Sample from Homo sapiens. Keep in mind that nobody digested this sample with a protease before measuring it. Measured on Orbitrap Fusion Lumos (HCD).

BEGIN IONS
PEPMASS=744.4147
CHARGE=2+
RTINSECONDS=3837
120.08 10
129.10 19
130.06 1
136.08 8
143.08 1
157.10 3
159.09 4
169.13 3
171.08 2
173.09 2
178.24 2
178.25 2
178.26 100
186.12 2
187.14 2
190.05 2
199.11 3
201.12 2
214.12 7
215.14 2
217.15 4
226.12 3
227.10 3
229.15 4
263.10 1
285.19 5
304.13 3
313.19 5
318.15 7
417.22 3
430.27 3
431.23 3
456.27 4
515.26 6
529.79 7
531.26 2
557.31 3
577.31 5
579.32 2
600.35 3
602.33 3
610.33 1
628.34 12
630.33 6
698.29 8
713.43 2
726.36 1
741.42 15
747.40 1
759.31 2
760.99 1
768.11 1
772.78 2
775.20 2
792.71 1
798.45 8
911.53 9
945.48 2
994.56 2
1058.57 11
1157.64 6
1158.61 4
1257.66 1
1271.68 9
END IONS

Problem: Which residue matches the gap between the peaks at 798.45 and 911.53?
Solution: The spacing comes out at 113.08. That corresponds to leucine or isoleucine (L/I), residue mass 113.08.

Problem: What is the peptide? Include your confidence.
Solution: GSNKGAIIGLM(ox)VGGVV
Certainty: 99%

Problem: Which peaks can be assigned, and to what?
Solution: 214.12 int(VGG), 217.15 y2, 304.13 int(M(ox)VG), 313.19 y4-H2O, 318.15 int(GLM(ox)), 417.22 int(GLM(ox)V), 430.27 y5, 431.23 int(IGLM(ox)), 456.27 b10^2, 515.26 b6, 529.79 b11^2, 579.32 b12^2, 600.35 a7, 610.33 b7-H2O, 628.34 b7, 713.43 a8, 741.42 b8, 747.40 y8, 798.45 b9, 911.53 b10, 994.56 b11-CH4SO, 1058.57 b11, 1157.64 b12, 1271.68 b14

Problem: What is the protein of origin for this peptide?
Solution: Amyloid-beta precursor protein (APP, P05067), residues 696 to 711.

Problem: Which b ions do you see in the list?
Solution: b6, b7, b8, b9, b10, b11, b12 and b14.

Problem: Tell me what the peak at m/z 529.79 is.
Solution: m/z 529.79 represents b11^2, namely the first 11 residues (GSNKGAIIGLM), charge 2+.

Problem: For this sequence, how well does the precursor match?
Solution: The mass error is -1.9 ppm, as the calculated m/z is 744.4162.